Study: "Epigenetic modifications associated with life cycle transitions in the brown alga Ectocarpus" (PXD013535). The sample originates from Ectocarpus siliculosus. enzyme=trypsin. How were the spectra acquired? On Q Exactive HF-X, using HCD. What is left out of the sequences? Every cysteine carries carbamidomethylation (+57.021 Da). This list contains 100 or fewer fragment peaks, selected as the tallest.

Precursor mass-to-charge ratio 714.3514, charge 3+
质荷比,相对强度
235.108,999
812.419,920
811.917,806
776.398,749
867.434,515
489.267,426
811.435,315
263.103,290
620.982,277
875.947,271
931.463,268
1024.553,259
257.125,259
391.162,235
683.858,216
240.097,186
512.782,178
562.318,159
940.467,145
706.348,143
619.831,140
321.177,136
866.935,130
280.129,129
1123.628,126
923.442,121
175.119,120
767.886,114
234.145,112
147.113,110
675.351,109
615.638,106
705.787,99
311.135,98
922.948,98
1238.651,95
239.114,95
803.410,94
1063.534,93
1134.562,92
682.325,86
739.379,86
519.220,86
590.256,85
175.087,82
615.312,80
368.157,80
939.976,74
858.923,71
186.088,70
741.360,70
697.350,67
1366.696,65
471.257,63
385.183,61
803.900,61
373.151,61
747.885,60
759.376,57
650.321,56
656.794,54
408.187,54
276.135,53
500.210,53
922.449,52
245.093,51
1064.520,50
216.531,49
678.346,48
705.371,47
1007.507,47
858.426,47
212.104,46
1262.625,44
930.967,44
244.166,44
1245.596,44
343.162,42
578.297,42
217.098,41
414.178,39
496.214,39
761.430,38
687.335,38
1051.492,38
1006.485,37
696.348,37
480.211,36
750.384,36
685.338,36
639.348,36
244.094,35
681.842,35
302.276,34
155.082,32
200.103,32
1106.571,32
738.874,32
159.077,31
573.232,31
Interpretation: DFQQAGQQDVGRPPQPASSK 99%
Modified residues: none
Formula: C90H141N29O32
Theoretical neutral mass: 2140.0297 Da
Mass error: +1.2 ppm
Bond coverage: 14 of 19
Taxon: Ectocarpus siliculosus
Precursor neutral mass: 2140.032 Da
Cleavage: one end was not made by the enzyme
Stretches of unproven order: D1-F2, G11-R12, P13-Q15, P16-A17
What each peak is:
mz,ion
147.11,y1
159.08,internal AS
186.09,internal GQ
200.10,internal QA
234.15,y2
235.11,a2
244.09,internal QD
245.09,b2-H2O
257.13,internal QQ
263.10,b2
276.14,internal FQ
321.18,y3
343.16,internal QDV
373.15,b3-H2O
385.18,internal QQAG
391.16,b3
471.26,y5-H2O
489.27,y5
512.78,y10^2
519.22,b4
562.32,y11^2
573.23,b5-NH3
578.30,internal PPQPAS
590.26,b5
619.83,y12^2
675.35,y13-NH3^2
683.86,y13^2
697.35,y7-NH3
739.38,y14-NH3^2
747.89,y14^2
767.89,y15-NH3^2
776.40,y15^2
803.41,y16-NH3^2
811.44,y8
811.92,y16^2
812.42,y16^2 iso1
866.94,y17-H2O^2
867.43,y17-NH3^2
875.95,y17^2
930.97,y18-H2O^2
931.46,y18-NH3^2
939.98,y18^2
1024.55,y10
1123.63,y11
1238.65,y12